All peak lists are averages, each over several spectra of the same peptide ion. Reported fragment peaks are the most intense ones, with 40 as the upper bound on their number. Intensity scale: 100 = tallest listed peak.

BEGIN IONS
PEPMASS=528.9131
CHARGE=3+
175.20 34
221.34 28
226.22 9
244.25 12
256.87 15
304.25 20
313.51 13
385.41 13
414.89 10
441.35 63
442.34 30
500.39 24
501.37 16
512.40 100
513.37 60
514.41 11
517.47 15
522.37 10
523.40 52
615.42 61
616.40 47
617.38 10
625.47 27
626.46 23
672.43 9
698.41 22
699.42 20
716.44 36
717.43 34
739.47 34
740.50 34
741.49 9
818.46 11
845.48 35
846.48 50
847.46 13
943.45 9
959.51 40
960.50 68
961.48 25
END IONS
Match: RLDDDTEN[Deamidated]LAHER, very strong
Modifications: deamidation on N8 | Calculated monoisotopic mass: 1583.7176 Da | Intensity explained: 56% | Bond coverage: 10 of 12 | Order not shown by the fragments: R1-D3
Interpreted peaks: 175.20 (y(1)), 304.25 (y(2)), 441.35 (y(3)), 221.34 (y(3)++), 512.40 (y(4)), 256.87 (y(4)++), 625.47 (y(5)), 313.51 (y(5)++), 385.41 (b(3)), 500.39 (b(4)), 615.42 (b(5)), 716.44 (b(6)), 845.48 (b(7)), 960.50 (b(8)), 698.41 (b(6)-H2O), 943.45 (b(8)-NH3), 523.40 (prec-H2O+++), 961.48 (b(8) 13C)

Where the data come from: This sample is of Zea mays origin. Fragmentation | HCD. Fragment m/z values are accurate only to about 0.5.